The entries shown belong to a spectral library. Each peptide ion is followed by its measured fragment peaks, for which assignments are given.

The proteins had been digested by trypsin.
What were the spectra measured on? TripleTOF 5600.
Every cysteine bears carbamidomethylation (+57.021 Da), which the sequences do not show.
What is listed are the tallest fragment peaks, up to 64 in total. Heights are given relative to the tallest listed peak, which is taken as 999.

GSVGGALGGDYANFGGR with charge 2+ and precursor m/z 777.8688
136.077:32 Y immonium
175.122:53 y1
199.070:32
209.092:114
226.111:28
247.121:32
257.159:32
258.141:32
272.118:32
289.160:43 y3
294.181:60
299.168:43
366.178:39
394.167:57
401.209:53
411.201:68 b6-H2O
485.309:43
497.260:43
506.279:32
514.303:43
524.285:107 b7-H2O
528.241:32
542.294:85 b7
550.279:50 y5
581.300:32 b8-H2O
627.291:32
656.304:39 y14^2+
705.853:39 y15^2+
725.383:32
768.866:53 precursor-H2O^2+
784.370:260 y7
796.358:32
818.396:38
874.423:43
899.402:61 y8
955.478:60
956.414:256 y9
957.387:28
957.455:21
1013.441:999 y10
1019.554:32
1071.488:21
1092.488:21
1102.477:21 b13-NH3
1126.522:351 y11
1127.507:32
1197.567:103 y12
1254.579:199 y13
1259.639:32
1260.586:22
1260.677:79
1261.658:43
1266.572:21 b14
1273.679:21
1306.585:21 b15-NH3
1311.602:182 y14
1312.565:22
1384.566:18
1442.599:21
1554.180:54
1751.359:11
1827.846:11
1880.271:11
1911.659:11
Confidence in the match: 0.99